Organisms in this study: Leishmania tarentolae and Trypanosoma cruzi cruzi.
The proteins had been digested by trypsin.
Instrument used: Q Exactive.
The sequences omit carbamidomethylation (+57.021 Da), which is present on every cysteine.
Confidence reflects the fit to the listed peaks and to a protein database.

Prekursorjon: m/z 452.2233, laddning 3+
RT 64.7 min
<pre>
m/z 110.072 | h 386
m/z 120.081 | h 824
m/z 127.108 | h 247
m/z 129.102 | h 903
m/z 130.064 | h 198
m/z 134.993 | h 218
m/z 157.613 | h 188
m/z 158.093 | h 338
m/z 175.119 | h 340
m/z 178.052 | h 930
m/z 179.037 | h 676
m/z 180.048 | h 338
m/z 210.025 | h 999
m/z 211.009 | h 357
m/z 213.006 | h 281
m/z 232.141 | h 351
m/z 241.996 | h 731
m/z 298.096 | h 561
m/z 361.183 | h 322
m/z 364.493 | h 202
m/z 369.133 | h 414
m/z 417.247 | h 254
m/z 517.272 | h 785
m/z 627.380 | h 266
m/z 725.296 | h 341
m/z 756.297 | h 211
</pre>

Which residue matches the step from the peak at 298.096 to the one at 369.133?
The difference is 71.037, which corresponds to alanine (A), residue mass 71.037.

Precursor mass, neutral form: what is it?
Mass (neutral) 1353.648 Da, computed as (m/z − 1.00728) × 3.

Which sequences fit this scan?
CHALENLGVEGR
Chance of being right: 0.99
Could also be: none close

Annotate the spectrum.
175.119 → y_1
232.141 → y_2
361.183 → y_3
517.272 → y_5
298.096 → b_2
369.133 → b_3
725.296 → b_6
158.093 → y_1-NH3
110.072 → imm H